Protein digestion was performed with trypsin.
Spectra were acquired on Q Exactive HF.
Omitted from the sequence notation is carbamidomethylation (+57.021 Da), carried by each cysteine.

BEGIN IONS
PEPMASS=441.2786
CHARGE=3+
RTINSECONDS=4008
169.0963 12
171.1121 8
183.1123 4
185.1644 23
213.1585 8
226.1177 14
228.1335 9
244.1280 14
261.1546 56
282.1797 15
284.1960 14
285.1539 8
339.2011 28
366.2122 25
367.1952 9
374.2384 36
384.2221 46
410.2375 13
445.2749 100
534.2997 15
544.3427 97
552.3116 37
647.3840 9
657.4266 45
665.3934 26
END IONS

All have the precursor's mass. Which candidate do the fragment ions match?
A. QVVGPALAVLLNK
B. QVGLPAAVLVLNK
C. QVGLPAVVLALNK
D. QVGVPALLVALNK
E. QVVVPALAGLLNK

Answer: D (QVGVPALLVALNK).

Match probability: 0.99
Fragment assignments:
169.10 internal PA
171.11 internal VA
185.16 internal LV-CO
213.16 internal LV
228.13 b2+
244.13 y2-NH3+
261.15 y2+
282.18 internal PAL
284.20 internal LVA
285.15 b3+
366.21 b4-H2O+
367.20 b4-NH3+
374.24 y3+
384.22 b4+
445.27 y4+
534.30 b6-H2O+
544.34 y5+
552.31 b6+
647.38 b7-H2O+
657.43 y6+
665.39 b7+